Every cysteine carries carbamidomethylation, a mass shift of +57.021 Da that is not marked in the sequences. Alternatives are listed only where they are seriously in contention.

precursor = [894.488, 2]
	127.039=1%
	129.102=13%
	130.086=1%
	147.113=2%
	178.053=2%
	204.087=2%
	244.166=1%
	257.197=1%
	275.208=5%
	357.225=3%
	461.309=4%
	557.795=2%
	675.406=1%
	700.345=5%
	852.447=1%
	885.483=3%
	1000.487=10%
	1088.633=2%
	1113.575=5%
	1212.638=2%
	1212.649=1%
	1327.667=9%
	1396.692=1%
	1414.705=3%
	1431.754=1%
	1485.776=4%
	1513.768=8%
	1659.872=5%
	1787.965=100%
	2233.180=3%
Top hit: SIRPMDTQAIVDSVKK
Reliability: confident
Competing matches: none
Modified residues: none
Formula: C76H134N22O25S
Calculated mass: 1786.9611 Da
Backbone bonds with an ion: 9 of 15
Neutral mass: 1786.961 Da
Ion assignments:
* 1787.965 = prec
* 129.102 = y1-H2O
* 1000.487 = b9
* 1327.667 = b12
* 1513.768 = b14
* 275.208 = y2
* 1113.575 = b10
* 700.345 = b6
* 461.309 = y4
* 1485.776 = a14
* 1414.705 = b13
* 357.225 = b3
* 885.483 = prec-H2O 2+
* 1088.633 = y10
* 147.113 = y1
* 1212.638 = b11
* 257.197 = y2-H2O
* 1431.754 = y13
* 1396.692 = b13-H2O
* 130.086 = y1-NH3
* 675.406 = y6

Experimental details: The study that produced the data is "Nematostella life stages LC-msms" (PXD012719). organism=Nematostella vectensis. Digest: trypsin. Run on Q Exactive. Multiply charged fragments may be listed at their singly charged m/z, since the data were charge-deconvoluted.